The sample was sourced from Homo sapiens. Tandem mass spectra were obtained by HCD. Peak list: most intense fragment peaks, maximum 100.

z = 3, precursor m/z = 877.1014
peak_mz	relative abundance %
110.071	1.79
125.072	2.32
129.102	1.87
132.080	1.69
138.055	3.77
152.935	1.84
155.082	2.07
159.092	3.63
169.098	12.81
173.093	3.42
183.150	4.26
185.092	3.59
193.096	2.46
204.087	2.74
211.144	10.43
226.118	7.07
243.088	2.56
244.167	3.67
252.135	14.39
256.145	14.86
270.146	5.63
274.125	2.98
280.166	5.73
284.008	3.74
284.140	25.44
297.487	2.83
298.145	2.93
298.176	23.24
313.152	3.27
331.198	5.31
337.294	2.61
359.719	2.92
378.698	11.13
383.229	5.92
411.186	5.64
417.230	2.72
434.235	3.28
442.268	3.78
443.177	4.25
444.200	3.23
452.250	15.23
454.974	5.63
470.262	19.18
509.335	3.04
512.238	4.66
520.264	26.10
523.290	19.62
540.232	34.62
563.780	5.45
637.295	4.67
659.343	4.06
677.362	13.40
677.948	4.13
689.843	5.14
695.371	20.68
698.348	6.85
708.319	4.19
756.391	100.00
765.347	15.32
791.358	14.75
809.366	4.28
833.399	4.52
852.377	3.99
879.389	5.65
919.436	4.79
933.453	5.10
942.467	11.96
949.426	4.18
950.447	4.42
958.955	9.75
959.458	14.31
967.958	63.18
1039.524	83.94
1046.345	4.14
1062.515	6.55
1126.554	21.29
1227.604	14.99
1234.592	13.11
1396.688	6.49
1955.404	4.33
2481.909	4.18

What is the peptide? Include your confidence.
1. ATPLSPQPPSEEPATSPWPAEQSPK (prob. 99%)

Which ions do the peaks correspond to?
y7 = 756.391; y9 = 1039.524; y18²⁺ = 967.958; int. PPSEE = 540.232; y9²⁺ = 520.264; int. PW = 284.140; int. PLS = 298.176; y10 = 1126.554; b7 = 695.371; int. PLSPQ = 523.290; b5 = 470.262; b5-H2O = 452.250; y11 = 1227.604; int. PW-CO = 256.145; b3-H2O = 252.135; y18-NH3²⁺ = 959.458; b7-H2O = 677.362; b12 = 1234.592; int. PA = 169.098; y8 = 942.467; y7²⁺ = 378.698; int. PL = 211.144; y18-H2O²⁺ = 958.955; int. PQ = 226.118; y13²⁺ = 698.348; b4 = 383.229; int. PLS-H2O = 280.166; int. PPSE = 411.186; b3 = 270.146; y10²⁺ = 563.780; y3 = 331.198; y13-NH3²⁺ = 689.843; y17²⁺ = 919.436; int. PL-CO = 183.150; int. PSEE = 443.177; y6 = 659.343; a5 = 442.268; y2 = 244.167; imm(W) = 159.092; int. SP = 185.092; b2 = 173.093; int. SPQ = 313.152; b2-H2O = 155.082; y1-H2O = 129.102

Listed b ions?
b2, b3, b4, b5, b7 and b12.

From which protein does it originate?
Signal peptide peptidase-like 2B (SPPL2B, Q8TCT7), residues 528 to 552.

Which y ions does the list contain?
y2, y3, y6, y7, y8, y9, y10, y11, y13, y17 and y18.